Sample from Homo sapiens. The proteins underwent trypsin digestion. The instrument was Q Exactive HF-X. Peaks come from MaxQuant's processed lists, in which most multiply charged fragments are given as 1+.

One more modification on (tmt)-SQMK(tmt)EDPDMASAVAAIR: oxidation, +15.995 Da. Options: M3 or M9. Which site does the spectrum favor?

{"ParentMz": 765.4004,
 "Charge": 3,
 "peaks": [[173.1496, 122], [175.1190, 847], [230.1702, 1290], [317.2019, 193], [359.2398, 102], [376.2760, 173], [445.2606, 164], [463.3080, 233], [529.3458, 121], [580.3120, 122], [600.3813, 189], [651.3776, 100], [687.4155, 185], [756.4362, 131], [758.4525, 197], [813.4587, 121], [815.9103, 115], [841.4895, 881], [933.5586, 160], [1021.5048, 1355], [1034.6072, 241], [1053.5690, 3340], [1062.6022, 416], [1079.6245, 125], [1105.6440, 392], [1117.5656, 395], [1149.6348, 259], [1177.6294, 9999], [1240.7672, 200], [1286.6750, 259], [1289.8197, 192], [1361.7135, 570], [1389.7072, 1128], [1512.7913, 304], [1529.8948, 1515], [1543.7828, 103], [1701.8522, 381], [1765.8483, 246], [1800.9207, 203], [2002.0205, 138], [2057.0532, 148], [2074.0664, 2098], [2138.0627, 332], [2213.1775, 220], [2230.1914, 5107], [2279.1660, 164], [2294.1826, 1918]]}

Modification site M9, peptide (tmt)-SQMK(tmt)EDPDM(ox)ASAVAAIR. The observation of b5 at 1062.6022, b6 at 1177.6294 and b8 at 1389.7072 is consistent with M9 and inconsistent with M3.

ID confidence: 0.99
Interpreted peaks: y1 175.1190; tag ion 230.1702; b1 317.2019; y3 359.2398; b2 445.2606; y5 529.3458; b6-H2O++ 580.3120; y6 600.3813; y7 687.4155; y8 758.4525; y9-CH4SO 841.4895; b4 933.5586; a5 1034.6072; y11-CH4SO 1053.5690; b5 1062.6022; y11 1117.5656; a6 1149.6348; b6 1177.6294; a8 1361.7135; b8 1389.7072; b10-CH4SO 1543.7828; y14-NH3 1701.8522; b12 1765.8483; b13-CH4SO 1800.9207; precursor 2294.1826